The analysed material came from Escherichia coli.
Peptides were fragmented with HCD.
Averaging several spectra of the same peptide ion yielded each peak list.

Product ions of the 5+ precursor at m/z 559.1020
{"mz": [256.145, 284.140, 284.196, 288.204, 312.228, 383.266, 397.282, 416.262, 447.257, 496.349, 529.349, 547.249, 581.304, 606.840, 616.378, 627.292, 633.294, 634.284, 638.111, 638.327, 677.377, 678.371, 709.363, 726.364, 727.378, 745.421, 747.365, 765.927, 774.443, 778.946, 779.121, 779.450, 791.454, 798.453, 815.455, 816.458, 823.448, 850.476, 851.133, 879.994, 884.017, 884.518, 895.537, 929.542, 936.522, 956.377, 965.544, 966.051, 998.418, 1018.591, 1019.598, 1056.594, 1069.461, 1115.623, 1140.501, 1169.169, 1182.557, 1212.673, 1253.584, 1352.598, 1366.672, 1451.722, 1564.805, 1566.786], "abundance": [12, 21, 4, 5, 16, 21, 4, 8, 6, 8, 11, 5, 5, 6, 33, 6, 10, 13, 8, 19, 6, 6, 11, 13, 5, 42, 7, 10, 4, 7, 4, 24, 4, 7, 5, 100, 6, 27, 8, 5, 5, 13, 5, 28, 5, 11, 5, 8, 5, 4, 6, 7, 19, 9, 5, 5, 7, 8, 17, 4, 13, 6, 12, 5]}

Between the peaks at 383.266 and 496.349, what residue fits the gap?
Measured gap 113.083 versus residue mass 113.084: a match to leucine or isoleucine (L/I).

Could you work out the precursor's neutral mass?
2790.474 Da, obtained as 5 × (m/z − 1.00728).

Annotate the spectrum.
288.204	y2 +LR
416.262	y3 +Q
529.349	y4 +I
616.378	y5 +S
745.421	y6 +E
816.458	y7 +A
929.542	y8 +I
1115.623	y9 +W
1212.673	y10 +P
606.840	y10^2
312.228	b3 +VVL
383.266	b4 +A
496.349	b5 +I
798.453	y7-H2O
256.145	internal PW-CO
284.140	internal PW
284.196	internal VLA
397.282	internal VLAI

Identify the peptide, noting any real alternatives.
VVLAIANDSHLM[+15.9949]ADLPWIAESIQLR
Confidence in the match: highly likely

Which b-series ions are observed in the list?
b3, b4 and b5.

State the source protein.
Phosphoenolpyruvate carboxylase (ppc, P00864), residues 808 to 832.

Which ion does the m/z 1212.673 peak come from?
m/z 1212.673 = y10; the last 10 residues (PWIAESIQLR), charge 1+.

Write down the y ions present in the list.
y2, y3, y4, y5, y6, y7, y8, y9 and y10.